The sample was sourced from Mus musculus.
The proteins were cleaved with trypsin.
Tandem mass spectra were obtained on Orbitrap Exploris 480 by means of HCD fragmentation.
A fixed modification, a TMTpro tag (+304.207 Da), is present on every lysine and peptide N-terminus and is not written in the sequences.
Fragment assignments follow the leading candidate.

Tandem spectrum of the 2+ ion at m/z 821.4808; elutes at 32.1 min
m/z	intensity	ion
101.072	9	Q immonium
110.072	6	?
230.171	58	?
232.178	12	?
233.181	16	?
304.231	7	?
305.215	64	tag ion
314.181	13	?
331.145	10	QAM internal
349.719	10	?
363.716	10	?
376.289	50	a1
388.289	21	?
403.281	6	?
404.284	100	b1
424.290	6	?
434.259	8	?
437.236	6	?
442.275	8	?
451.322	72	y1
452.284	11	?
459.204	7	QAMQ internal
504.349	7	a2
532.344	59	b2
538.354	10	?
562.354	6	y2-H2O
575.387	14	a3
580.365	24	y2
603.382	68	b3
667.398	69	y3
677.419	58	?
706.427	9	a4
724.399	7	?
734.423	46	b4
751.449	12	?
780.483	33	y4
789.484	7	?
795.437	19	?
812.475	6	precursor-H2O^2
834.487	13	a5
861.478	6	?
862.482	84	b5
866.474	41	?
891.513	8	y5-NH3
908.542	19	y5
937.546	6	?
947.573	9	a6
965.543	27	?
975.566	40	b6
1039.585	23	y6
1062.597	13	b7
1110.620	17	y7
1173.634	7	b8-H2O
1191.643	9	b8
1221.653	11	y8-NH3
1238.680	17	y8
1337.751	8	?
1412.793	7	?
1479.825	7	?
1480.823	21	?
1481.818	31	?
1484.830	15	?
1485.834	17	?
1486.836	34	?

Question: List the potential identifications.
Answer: VQAMQISEK
Certainty: 0.99
Not ruled out: none

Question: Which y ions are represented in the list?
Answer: y1, y2, y3, y4, y5, y6, y7 and y8.

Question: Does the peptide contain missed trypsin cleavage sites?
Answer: No site was missed.